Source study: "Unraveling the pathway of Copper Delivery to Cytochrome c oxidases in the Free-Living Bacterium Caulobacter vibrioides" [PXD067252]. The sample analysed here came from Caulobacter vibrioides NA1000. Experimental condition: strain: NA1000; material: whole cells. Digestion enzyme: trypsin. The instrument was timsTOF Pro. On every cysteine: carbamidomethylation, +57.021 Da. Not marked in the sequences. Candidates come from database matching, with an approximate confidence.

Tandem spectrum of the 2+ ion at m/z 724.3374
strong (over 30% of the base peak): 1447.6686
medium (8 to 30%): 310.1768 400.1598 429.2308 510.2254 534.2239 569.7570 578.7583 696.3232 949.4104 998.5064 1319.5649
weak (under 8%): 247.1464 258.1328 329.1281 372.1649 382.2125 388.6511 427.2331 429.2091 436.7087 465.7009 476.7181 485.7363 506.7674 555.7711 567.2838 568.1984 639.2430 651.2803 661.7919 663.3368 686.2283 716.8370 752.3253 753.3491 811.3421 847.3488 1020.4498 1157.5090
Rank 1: KYHAHDEAN(deam)AYK [fairly confident]
Mods: deamidation on N9 | Chemical formula: C64H90N18O21 | Share of listed intensity explained: 63% | Backbone bonds with an ion: 10 of 11 | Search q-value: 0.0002 | Taxon: Caulobacter vibrioides | Residues whose order the peaks leave open: A4-H5
Matched peaks: 310.18 (y2); 372.16 (internal YHA); 429.23 (b3); 465.70 (y8-H2O²⁺); 476.72 (b8²⁺); 510.23 (y9²⁺); 534.22 (b9²⁺); 567.28 (y5); 569.76 (b10²⁺); 578.76 (y10²⁺); 651.28 (b11²⁺); 696.32 (y6); 811.34 (y7); 1319.56 (y11); 1447.67 (p)